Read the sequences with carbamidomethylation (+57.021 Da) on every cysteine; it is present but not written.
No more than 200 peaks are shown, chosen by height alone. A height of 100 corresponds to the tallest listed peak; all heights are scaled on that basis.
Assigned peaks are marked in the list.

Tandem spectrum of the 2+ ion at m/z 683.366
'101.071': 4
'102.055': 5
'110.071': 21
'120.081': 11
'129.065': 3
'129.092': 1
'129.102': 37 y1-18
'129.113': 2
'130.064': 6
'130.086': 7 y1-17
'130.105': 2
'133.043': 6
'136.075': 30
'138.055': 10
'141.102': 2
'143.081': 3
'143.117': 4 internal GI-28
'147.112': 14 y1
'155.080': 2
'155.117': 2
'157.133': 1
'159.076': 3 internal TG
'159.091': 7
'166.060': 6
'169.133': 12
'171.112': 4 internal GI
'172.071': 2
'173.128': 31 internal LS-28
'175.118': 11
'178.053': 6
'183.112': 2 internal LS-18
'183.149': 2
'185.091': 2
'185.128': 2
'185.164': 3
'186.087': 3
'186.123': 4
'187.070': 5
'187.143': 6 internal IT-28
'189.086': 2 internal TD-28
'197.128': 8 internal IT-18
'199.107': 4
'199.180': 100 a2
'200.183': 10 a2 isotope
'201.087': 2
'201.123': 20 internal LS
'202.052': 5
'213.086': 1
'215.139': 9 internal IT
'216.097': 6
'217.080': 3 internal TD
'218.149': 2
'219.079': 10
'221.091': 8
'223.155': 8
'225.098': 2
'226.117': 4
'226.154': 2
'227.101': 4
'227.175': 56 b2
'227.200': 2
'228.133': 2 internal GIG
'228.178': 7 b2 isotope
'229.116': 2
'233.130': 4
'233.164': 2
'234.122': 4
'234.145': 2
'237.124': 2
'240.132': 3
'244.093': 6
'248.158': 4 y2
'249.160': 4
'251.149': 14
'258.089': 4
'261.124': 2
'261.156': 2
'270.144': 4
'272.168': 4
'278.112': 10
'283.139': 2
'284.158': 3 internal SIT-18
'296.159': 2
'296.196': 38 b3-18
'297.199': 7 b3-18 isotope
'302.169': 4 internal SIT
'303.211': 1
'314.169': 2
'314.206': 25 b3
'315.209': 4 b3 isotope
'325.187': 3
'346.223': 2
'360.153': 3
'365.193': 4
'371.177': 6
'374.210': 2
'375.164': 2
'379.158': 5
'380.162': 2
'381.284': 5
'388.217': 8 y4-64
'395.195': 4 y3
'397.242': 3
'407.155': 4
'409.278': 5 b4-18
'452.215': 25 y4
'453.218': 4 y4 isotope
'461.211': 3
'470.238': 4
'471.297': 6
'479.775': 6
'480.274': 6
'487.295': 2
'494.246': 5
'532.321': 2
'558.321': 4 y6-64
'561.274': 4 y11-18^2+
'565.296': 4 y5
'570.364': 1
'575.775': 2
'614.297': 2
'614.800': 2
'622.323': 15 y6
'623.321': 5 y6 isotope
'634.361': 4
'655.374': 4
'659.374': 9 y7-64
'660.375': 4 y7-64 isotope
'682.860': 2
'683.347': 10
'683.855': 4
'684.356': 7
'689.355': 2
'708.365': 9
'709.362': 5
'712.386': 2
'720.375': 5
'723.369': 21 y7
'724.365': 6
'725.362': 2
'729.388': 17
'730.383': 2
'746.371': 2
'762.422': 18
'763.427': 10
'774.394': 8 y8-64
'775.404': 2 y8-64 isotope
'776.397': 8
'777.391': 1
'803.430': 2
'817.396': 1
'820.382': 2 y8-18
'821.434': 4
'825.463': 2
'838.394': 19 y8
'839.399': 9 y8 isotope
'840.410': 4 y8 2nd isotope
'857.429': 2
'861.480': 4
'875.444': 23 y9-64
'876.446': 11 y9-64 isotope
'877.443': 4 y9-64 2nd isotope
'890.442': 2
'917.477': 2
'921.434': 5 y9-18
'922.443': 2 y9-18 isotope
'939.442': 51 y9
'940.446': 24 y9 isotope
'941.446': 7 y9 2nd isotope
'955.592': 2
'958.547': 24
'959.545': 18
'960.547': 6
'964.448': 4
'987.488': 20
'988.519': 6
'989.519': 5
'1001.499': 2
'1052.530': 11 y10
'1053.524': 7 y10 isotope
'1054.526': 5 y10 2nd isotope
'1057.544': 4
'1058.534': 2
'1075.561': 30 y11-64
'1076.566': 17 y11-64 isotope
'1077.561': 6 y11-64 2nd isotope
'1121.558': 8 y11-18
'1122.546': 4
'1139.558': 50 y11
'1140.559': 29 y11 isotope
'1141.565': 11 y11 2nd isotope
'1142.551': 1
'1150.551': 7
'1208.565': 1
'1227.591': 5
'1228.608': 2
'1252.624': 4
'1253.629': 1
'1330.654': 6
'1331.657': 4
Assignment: ILSITDTGIGM[+15.9949]TK [0.99]
Elemental formula: C58H104N14O21S; Calculated mass: 1364.7221 Da; Share of listed intensity explained: 57%; Cleavages seen: 11 of 12; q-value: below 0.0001; Protein: Heat shock protein 83 (100114164, A0A7M7G1R4); Measured neutral mass: 1364.717 Da

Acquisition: The sample is from Nasonia vitripennis. Protease: trypsin. Analysis was carried out on Q Exactive HF.